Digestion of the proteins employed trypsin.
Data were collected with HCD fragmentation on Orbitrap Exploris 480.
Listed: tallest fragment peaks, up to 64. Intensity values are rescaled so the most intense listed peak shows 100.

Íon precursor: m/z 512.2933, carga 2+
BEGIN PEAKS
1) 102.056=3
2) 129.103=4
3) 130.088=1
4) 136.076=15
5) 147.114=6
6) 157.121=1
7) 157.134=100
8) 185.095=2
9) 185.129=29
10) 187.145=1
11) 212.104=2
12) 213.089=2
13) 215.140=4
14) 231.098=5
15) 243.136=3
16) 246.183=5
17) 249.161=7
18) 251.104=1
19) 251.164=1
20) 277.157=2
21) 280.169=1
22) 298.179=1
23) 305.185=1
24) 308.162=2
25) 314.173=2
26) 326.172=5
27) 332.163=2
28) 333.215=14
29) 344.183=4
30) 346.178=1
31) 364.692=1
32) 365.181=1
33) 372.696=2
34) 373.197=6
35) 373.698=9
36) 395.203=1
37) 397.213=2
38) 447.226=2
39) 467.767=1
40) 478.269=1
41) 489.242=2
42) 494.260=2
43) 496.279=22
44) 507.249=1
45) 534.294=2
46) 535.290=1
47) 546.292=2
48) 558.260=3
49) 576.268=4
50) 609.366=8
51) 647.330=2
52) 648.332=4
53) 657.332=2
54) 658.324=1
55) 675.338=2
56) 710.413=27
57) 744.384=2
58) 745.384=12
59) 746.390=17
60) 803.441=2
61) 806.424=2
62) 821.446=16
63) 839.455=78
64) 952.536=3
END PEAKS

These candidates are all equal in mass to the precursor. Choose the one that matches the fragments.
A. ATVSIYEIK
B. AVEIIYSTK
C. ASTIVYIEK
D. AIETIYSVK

Best fit: D

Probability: 99%
Peak identities: a2 at 157.134 | y7 at 839.455 | b2 at 185.129 | y6 at 710.413 | y4 at 496.279 | y7-H2O at 821.446 | imm Y at 136.076 | y3 at 333.215 | y5 at 609.366 | int IY-CO at 249.161 | y1 at 147.114 | int ET at 231.098 | y2 at 246.183 | int IET-H2O at 326.172 | int IET at 344.183 | int TI at 215.140 | y1-H2O at 129.103 | int IE at 243.136 | imm E at 102.056 | y8 at 952.536 | b4-H2O at 397.213 | b3 at 314.173 | int ET-H2O at 213.089 | int IY at 277.157 | y4-H2O at 478.269 | y1-NH3 at 130.088 | int TI-CO at 187.145 | y8-H2O²⁺ at 467.767 | int YS at 251.104 | int ETIY at 507.249 | y5²⁺ at 305.185